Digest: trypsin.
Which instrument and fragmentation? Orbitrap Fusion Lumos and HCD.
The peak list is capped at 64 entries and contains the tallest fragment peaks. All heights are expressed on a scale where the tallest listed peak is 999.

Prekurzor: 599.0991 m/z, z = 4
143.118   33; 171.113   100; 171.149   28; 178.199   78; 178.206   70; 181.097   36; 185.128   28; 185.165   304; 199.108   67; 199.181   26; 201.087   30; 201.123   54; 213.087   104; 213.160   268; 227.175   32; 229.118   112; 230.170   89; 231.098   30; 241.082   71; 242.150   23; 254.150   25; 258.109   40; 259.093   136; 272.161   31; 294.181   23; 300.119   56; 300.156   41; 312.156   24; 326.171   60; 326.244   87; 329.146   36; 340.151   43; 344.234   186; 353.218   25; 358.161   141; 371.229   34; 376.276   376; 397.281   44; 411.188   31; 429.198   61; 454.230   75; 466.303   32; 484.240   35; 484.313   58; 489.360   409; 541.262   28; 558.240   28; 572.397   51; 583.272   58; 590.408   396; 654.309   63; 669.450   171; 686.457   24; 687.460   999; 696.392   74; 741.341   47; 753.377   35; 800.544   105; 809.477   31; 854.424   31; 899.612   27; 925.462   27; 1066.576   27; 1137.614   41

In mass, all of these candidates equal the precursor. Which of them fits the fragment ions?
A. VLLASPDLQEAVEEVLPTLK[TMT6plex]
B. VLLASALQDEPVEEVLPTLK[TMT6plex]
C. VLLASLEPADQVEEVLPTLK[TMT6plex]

A - VLLASPDLQEAVEEVLPTLK[TMT6plex].

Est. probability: 99%
Ions assigned: internal-AV-CO at 143.118 | internal-AV at 171.113 | internal-PT-H2O at 181.097 | internal-LA at 185.128 | a2 at 185.165 | internal-PT at 199.108 | internal-LL-CO at 199.181 | internal-EA at 201.087 | internal-DL-CO at 201.123 | internal-PD at 213.087 | b2 at 213.160 | internal-LL at 227.175 | internal-DL at 229.118 | whole tag at 230.170 | internal-EE-CO at 231.098 | internal-EE-H2O at 241.082 | internal-LQ at 242.150 | internal-LAS-H2O at 254.150 | internal-QE at 258.109 | internal-EE at 259.093 | internal-LAS at 272.161 | internal-SPD at 300.119 | internal-EAV at 300.156 | internal-PDL at 326.171 | b3 at 326.244 | internal-QEA at 329.146 | internal-VEE-H2O at 340.151 | y4^2 at 344.234 | internal-VEE at 358.161 | y1 at 376.276 | b4 at 397.281 | internal-EAVE at 429.198 | internal-PDLQ at 454.230 | b5-H2O at 466.303 | b5 at 484.313 | y2 at 489.360 | y3-H2O at 572.397 | internal-PDLQE at 583.272 | y3 at 590.408 | internal-PDLQEA at 654.309 | y4-H2O at 669.450 | y4 at 687.460 | b7 at 696.392 | y5 at 800.544 | b8 at 809.477 | y6 at 899.612 | b10 at 1066.576 | b11 at 1137.614